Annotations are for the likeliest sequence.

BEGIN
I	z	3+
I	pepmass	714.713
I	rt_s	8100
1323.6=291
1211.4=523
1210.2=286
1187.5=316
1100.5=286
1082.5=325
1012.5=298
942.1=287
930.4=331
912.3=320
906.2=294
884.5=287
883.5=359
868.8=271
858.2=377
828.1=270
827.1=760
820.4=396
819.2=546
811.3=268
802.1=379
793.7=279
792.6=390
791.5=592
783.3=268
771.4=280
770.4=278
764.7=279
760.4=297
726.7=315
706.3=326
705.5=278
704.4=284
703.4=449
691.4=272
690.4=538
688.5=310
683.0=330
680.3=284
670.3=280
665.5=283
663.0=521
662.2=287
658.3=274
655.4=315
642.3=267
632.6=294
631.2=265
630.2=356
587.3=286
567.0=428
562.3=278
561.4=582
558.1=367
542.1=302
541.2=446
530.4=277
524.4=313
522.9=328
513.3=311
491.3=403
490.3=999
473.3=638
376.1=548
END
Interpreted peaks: 376.1 y1 +K[+229.1629], 490.3 y2 +N, 561.4 y3 +A, 690.4 y4 +E, 819.2 y5 +E, 630.2 y9^2+, 858.2 y13^2+, 541.2 b5, 655.4 b6 +N, 770.4 b7 +D, 883.5 b8 +L, 1082.5 b10 +QA, 1323.6 b12 +QL, 662.2 b12^2+, 726.7 b13^2+ +E, 791.5 b14^2+ +E, 827.1 b15^2+ +A, 491.3 y2 isotope, 562.3 y3 isotope, 691.4 y4 isotope
Best match: DLAQINDLQAQLEEANK[+229.1629] (prob. 99%)
Modified residues: a TMT 6/10/11-plex tag on K17
Molecular formula: C88[13C]4H153N24[15N]O33
Theoretical neutral mass: 2141.1167 Da
Intensity explained: 38%
Source protein: Unconventional myosin-XVIIIa (MYO18A, Q92614)
Position in protein: 1772-1788
Precursor neutral mass: 2141.117 Da

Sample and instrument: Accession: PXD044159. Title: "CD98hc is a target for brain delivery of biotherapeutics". The sample derives from Homo sapiens. Digestion: trypsin. Recorded with CID fragmentation (instrument: Orbitrap Fusion). Low-resolution MS/MS; allow 0.5 m/z on fragment masses.